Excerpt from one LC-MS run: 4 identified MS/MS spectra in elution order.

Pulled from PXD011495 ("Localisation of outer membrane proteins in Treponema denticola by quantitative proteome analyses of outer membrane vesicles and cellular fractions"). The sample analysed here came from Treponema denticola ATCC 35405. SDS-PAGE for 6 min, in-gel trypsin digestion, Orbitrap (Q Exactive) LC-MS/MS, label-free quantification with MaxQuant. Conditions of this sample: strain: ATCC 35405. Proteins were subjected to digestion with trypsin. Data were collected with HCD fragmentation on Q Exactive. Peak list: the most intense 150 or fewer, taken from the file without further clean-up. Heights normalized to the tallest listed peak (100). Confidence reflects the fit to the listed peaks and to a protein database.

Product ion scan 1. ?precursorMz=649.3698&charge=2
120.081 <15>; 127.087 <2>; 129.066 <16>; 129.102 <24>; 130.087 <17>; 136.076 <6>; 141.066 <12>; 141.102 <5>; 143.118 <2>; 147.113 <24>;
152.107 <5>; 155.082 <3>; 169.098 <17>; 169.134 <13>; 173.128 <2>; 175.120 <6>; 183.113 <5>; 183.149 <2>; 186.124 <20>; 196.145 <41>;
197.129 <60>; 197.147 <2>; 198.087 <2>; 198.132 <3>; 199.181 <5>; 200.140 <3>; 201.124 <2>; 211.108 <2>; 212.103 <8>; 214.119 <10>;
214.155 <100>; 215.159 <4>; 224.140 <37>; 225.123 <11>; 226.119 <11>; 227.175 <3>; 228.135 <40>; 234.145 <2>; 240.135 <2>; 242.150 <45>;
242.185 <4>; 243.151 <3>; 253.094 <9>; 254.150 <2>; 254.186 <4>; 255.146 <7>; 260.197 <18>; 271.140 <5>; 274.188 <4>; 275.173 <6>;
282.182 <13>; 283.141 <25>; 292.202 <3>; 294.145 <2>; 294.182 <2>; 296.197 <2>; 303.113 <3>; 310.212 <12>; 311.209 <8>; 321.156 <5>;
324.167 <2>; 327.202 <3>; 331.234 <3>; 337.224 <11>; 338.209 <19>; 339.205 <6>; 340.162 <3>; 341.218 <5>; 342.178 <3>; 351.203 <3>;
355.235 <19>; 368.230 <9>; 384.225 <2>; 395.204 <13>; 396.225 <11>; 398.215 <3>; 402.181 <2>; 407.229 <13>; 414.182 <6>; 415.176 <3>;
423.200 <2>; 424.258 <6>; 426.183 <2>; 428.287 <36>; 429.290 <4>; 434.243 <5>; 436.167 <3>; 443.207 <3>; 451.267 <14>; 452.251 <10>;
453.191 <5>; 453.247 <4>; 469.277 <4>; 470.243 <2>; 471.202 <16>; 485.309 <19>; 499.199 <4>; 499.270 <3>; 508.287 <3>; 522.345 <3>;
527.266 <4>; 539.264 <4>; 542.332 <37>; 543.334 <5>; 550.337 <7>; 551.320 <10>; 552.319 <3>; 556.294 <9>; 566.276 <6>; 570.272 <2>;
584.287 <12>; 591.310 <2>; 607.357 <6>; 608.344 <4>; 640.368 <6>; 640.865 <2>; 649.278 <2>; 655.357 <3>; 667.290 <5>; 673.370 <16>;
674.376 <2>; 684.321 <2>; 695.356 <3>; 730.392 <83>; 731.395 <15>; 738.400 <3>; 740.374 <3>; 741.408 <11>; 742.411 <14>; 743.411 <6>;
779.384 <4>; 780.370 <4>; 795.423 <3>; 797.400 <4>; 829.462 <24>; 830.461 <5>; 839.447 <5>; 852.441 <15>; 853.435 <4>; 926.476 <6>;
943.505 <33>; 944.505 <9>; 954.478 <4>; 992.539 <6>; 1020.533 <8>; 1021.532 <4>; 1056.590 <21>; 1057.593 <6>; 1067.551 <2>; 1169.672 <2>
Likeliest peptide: QLINVGMGGPAIK
Match confidence: high, 99%
Protein match: TldD/PmbA family protein (TDE_1293, Q73N62) | Protein positions: 439-451 | Protein's organism: Treponema denticola
Fragment ions:
a2: 214.155
y8: 730.392
b2: 242.150
int. IN: 228.135
y6: 542.332
b2-H2O: 224.140
y4: 428.287
y10: 943.505
int. GGPA: 283.141
y9: 829.462
y1: 147.113
y1-H2O: 129.102
y11: 1056.590
int. NV-CO: 186.124
b3: 355.235
y5: 485.309
b3-NH3: 338.209
y2: 260.197
int. PA: 169.098
y1-NH3: 130.087
y7: 673.370
b9-H2O: 852.441
y8 M+1: 731.395
b4-H2O: 451.267
int. PAI: 282.182
b2-NH3: 225.123
b3-H2O: 337.224
int. GPA: 226.119
b5-NH3: 551.320
b4-NH3: 452.251
int. NV: 214.119
y10 M+1: 944.505
int. GGP: 212.103
b11-H2O: 1020.533
b5-H2O: 550.337
y11 M+1: 1057.593
y10-NH3: 926.476
int. GPAI: 339.205
b6-H2O: 607.357
precursor-H2O++: 640.368
int. LI-CO: 199.181
y9 M+1: 830.461
int. PA-CO: 141.102
int. NVG: 271.140
int. LIN: 341.218
y6 M+1: 543.334
b11-H2O M+1: 1021.532
y4 M+1: 429.290
a2 M+1: 215.159
b6-NH3: 608.344
y2-H2O: 242.185
b4: 469.277
int. LI: 227.175
int. IN-CO: 200.140
b2 M+1: 243.151
int. GP: 155.082
b7-H2O: 738.400
b5-NH3 M+1: 552.319
y3: 331.234
b8-H2O: 795.423
int. INV: 327.202
int. GMGG: 303.113
int. NVGM: 402.181
precursor-H2O++ M+1: 640.865
y7 M+1: 674.376
int. GP-CO: 127.087
int. INVG: 384.225
y12: 1169.672

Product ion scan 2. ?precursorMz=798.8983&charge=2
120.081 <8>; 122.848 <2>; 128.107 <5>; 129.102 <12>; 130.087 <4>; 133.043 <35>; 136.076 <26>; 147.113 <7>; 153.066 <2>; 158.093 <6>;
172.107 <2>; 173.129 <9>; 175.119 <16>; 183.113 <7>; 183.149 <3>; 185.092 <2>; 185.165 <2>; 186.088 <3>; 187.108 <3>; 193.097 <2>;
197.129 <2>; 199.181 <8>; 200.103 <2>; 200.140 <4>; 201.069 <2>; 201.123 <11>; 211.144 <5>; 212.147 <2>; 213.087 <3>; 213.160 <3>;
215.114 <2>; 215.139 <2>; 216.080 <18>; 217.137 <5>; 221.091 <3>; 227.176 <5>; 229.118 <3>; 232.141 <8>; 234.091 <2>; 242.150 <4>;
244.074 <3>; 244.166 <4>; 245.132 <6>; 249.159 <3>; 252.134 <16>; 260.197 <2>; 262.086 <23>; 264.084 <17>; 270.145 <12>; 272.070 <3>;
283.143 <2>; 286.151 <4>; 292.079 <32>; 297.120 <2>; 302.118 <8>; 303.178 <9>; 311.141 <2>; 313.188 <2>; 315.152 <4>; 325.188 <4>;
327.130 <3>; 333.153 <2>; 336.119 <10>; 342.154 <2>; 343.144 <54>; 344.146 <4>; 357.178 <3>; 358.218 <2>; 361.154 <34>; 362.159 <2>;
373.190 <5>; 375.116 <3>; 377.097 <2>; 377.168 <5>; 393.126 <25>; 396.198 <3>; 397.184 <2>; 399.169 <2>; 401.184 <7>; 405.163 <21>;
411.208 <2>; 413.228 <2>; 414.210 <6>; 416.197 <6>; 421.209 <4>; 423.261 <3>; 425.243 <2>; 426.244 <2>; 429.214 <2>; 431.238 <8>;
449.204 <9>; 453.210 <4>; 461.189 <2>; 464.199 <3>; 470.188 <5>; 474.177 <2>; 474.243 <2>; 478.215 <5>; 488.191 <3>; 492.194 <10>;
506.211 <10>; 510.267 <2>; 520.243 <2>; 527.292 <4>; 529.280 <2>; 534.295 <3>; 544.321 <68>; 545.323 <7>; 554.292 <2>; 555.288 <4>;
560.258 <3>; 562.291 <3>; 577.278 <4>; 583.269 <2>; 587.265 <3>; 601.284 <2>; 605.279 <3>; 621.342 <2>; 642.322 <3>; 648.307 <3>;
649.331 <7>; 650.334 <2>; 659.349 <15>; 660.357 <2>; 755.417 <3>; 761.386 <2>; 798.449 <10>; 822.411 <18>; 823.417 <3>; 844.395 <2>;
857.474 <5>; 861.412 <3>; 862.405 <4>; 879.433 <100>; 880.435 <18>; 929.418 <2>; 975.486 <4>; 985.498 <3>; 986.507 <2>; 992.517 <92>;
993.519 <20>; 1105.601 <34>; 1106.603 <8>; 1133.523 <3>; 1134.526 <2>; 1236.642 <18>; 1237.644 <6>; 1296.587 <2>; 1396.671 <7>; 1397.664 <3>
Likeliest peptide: VTC(cam)MILGYDIQAGR
Match confidence: high, 99%
Protein match: Cytidylate kinase (cmk, Q73KY7) | Protein positions: 579-592 | Protein's organism: Treponema denticola
Fragment ions:
y8: 879.433
y9: 992.517
y5: 544.321
b3-H2O: 343.144
C(cam) immonium: 133.043
y10: 1105.601
b3: 361.154
int. C(cam)M: 292.079
Y immonium: 136.076
int. TC(cam)M: 393.126
int. TC(cam): 262.086
int. C(cam)MI: 405.163
y9 M+1: 993.519
y8 M+1: 880.435
y11: 1236.642
y7: 822.411
int. C(cam)M-CO: 264.084
y1: 175.119
y6: 659.349
b2: 201.123
int. GYD: 336.119
int. TC(cam)MI: 506.211
b4: 492.194
y3: 303.178
int. LGYD: 449.204
a2: 173.129
y10 M+1: 1106.603
y4: 431.238
int. IL-CO: 199.181
y2: 232.141
y12: 1396.671
b2-H2O: 183.113
y5 M+1: 545.323
y4-NH3: 414.210
int. MI: 245.132
y1-NH3: 158.093
y11 M+1: 1237.644
int. IL: 227.176
int. MI-CO: 217.137
int. IQ: 242.150
y3-NH3: 286.151
y9-NH3: 975.486
y8-NH3: 862.405
b3-H2O M+1: 344.146
y5-NH3: 527.292
a4: 464.199
int. TC(cam)-H2O: 244.074
b5: 605.279
int. GY: 221.091
y12 M+1: 1397.664
y7 M+1: 823.417
int. DI: 229.118
int. TC(cam)M-H2O: 375.116
b5-H2O: 587.265
y6-NH3: 642.322
int. DIQ: 357.178
int. QA: 200.103
int. QA-CO: 172.107
int. GY-CO: 193.097
int. MIL: 358.218
y2-NH3: 215.114
y6 M+1: 660.357
y4-H2O: 413.228
int. IQA: 313.188
int. YDIQ: 520.243
b3 M+1: 362.159
int. TC(cam)-CO: 234.091

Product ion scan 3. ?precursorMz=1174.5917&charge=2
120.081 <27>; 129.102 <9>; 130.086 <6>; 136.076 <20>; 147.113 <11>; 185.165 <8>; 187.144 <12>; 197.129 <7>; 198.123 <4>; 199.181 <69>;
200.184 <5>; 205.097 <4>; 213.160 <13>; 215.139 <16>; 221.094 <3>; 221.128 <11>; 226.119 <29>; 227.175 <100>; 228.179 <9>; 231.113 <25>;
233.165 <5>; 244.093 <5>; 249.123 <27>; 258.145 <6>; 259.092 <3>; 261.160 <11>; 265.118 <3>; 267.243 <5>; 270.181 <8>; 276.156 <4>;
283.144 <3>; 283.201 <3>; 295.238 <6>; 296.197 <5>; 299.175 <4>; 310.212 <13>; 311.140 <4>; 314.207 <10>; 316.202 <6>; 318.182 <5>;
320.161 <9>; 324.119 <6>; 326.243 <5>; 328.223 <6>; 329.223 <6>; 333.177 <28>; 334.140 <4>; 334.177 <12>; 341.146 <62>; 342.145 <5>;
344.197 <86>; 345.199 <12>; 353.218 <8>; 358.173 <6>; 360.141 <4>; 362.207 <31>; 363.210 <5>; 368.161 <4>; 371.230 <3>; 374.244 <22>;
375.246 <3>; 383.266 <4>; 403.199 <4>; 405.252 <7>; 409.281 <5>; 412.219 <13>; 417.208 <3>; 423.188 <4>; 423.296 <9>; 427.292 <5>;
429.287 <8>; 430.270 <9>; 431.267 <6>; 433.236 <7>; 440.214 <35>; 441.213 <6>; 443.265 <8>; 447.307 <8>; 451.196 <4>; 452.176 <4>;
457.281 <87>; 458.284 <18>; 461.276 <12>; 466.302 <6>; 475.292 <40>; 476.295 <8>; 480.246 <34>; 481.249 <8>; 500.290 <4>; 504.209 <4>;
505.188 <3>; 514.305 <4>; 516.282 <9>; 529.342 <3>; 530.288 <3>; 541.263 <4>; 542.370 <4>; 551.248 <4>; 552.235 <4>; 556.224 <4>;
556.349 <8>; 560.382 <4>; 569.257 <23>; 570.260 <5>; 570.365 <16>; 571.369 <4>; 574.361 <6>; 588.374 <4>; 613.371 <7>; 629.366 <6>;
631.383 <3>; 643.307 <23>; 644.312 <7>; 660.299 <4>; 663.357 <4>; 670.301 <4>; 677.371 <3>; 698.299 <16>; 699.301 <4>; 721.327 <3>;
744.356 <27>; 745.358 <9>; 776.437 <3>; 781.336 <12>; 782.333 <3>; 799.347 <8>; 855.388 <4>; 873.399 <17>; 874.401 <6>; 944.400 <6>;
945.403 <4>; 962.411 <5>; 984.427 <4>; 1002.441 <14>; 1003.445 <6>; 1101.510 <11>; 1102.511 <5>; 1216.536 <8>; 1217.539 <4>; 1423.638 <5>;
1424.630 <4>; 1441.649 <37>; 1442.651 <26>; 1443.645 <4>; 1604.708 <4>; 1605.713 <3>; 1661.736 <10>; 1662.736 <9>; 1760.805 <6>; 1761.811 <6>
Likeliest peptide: IIFTIVGYPQDVEETYFGEK
Match confidence: high, 99%
Protein match: 3-hydroxyacid dehydrogenase family protein (TDE_1000, Q73P00) | Protein positions: 64-83 | Protein's organism: Treponema denticola
Fragment ions:
b2: 227.175
b4-H2O: 457.281
int. IFT-H2O: 344.197
a2: 199.181
int. PQD: 341.146
b4: 475.292
y12: 1441.649
int. PQDV: 440.214
y4: 480.246
int. IFT: 362.207
int. PQ: 226.119
y3: 333.177
int. FT: 249.123
F immonium: 120.081
y6: 744.356
y12 M+1: 1442.651
int. FT-H2O: 231.113
int. PQDVE: 569.257
y5: 643.307
b3: 374.244
Y immonium: 136.076
b4-H2O M+1: 458.284
y7: 873.399
b5-H2O: 570.365
int. PQDVEE: 698.299
int. TI: 215.139
y8: 1002.441
int. IV: 213.160
int. FTIV: 461.276
int. IFT-H2O M+1: 345.199
y3 M+1: 334.177
int. TI-CO: 187.144
y9: 1101.510
y1: 147.113
int. FT-CO: 221.128
int. IF: 261.160
y14: 1661.736
int. TIV: 314.207
b2 M+1: 228.179
y14 M+1: 1662.736
y1-H2O: 129.102
y6 M+1: 745.358
int. VGY: 320.161
int. IVG: 270.181
int. IV-CO: 185.165
y10: 1216.536
y4 M+1: 481.249
b4 M+1: 476.295
y5 M+1: 644.312
int. TI-H2O: 197.129
y8 M+1: 1003.445
y15 M+1: 1761.811
y2-H2O: 258.145
y1-NH3: 130.086
y7 M+1: 874.401
y15: 1760.805
y9 M+1: 1102.511
int. IF-CO: 233.165
int. PQD M+1: 342.145
int. PQDVE M+1: 570.260
a2 M+1: 200.184
y12-H2O: 1423.638
int. TIV-H2O: 296.197
int. IFT M+1: 363.210
int. QD: 244.093
int. YPQD: 504.209
int. YF: 311.140
y10 M+1: 1217.539
b5-H2O M+1: 571.369
y2: 276.156
int. EET: 360.141
y7-H2O: 855.388
int. PQDVEE M+1: 699.301
int. PQ-CO: 198.123
b5: 588.374
y13: 1604.708
y12 M+2: 1443.645
int. FGE: 334.140
int. YFG: 368.161
y8-H2O: 984.427
a5: 560.382
int. FG: 205.097
y12-H2O M+1: 1424.630
int. YF-CO: 283.144
int. GY: 221.094
int. TIVG: 371.230
y13 M+1: 1605.713
b3 M+1: 375.246
int. TY: 265.118
int. EE: 259.092
y12++: 721.327

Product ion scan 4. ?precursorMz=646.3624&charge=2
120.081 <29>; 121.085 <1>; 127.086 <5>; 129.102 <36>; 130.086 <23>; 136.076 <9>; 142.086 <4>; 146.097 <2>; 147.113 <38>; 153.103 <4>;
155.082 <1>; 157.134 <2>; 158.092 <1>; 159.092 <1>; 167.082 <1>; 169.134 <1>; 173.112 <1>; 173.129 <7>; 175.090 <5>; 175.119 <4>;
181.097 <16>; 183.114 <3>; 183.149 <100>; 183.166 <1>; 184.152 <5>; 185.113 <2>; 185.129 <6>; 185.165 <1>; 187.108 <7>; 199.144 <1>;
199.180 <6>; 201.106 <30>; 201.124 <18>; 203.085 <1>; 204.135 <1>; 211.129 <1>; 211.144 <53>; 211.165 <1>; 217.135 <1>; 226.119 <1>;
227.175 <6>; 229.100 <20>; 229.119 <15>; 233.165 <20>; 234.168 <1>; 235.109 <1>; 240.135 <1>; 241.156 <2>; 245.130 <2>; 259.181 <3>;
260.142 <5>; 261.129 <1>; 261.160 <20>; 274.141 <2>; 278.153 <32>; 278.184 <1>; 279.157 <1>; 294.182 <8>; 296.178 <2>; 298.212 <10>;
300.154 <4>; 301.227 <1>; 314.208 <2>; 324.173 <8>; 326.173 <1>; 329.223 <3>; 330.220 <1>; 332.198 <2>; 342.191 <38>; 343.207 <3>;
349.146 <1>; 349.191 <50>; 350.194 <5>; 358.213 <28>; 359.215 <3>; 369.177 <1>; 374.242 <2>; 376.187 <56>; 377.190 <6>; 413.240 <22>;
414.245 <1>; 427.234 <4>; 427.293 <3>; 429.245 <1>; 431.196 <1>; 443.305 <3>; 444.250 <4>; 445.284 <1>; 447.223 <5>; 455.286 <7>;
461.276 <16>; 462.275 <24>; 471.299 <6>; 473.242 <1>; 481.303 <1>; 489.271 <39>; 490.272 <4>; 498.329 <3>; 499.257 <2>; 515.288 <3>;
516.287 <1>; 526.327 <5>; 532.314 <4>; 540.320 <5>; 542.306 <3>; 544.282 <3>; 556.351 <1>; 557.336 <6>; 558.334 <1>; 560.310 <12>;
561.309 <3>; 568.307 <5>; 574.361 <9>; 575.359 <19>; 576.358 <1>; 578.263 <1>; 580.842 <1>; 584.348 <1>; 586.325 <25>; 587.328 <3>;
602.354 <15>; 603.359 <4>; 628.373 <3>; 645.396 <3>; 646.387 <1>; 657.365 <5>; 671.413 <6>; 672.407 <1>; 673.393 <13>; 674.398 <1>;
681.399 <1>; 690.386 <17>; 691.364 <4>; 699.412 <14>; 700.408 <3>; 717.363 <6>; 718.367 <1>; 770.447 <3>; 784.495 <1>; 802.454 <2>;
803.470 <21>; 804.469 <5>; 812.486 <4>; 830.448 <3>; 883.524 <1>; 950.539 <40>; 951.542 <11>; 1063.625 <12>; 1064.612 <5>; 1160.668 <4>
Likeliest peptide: MPIFLDLIAMK
Match confidence: high, 99%
Protein match: Protochlamydia outer membrane protein domain-containing protein (TDE_0981, Q73P18) | Protein positions: 218-228 | Protein's organism: Treponema denticola
Fragment ions:
int. FLD: 376.187
y3: 349.191
y8: 950.539
int. IFLD: 489.271
y1: 147.113
y1-H2O: 129.102
y2: 278.153
a2: 201.106
F immonium: 120.081
int. PIF: 358.213
int. PIFLD: 586.325
y4: 462.275
y1-NH3: 130.086
int. DLIA: 413.240
y7: 803.470
b2: 229.100
y5: 575.359
y6: 690.386
int. PIFLDL: 699.412
y9: 1063.625
y8 M+1: 951.542
int. LIA: 298.212
b3-H2O: 324.173
int. LDLI: 455.286
int. PIFL: 471.299
int. FLD M+1: 377.190
b6: 717.363
y7 M+1: 804.469
y2-H2O: 260.142
y3 M+1: 350.194
y10: 1160.668
int. IFLD M+1: 490.272
y9++: 532.314
b7: 830.448
int. PIFLD M+1: 587.328
int. PIF M+1: 359.215
a7: 802.454
int. IFL: 374.242
F immonium M+1: 121.085
y5 M+1: 576.358
int. DLIA M+1: 414.245
b6 M+1: 718.367
y10++: 580.842
y2-NH3: 261.129
y2 M+1: 279.157